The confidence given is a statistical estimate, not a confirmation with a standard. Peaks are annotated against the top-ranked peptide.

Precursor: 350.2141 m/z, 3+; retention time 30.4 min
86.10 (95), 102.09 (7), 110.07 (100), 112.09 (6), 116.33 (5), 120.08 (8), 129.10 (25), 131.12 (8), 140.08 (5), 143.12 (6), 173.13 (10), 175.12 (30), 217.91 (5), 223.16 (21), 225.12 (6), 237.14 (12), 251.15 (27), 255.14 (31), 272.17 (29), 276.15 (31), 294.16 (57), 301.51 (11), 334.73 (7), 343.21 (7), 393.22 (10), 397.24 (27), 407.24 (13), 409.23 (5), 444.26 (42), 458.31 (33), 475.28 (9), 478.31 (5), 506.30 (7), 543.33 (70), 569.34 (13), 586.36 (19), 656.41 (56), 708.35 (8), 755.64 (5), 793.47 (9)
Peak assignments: 110.07 = immonium H; 86.10 = immonium L/I; 543.33 = y5; 294.16 = internal-GVH; 656.41 = y6; 444.26 = y4; 255.14 = y2-NH3; 175.12 = y1; 272.17 = y2; 397.24 = y7++; 251.15 = internal-HL; 129.10 = a2; 223.16 = internal-HL-CO; 407.24 = internal-GVHL; 237.14 = internal-VH; 393.22 = b4; 475.28 = y9++; 793.47 = y7; 506.30 = b5; 343.21 = y3; 112.09 = immonium R-NH3; 478.31 = a5
Rank 1: VGVHLVTAPR (0.99)
Modified residues: none
Error: +1.5 ppm
Intensity explained: 78%
Measured neutral mass: 1047.620 Da
Order taken from the database: G2-V3

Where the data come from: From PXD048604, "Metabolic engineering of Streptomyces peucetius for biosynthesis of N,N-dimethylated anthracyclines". The sample was taken from Streptomyces peucetius subsp. caesius. Digestion of the proteins employed trypsin. MS instrument: Q Exactive HF | fragmentation: HCD.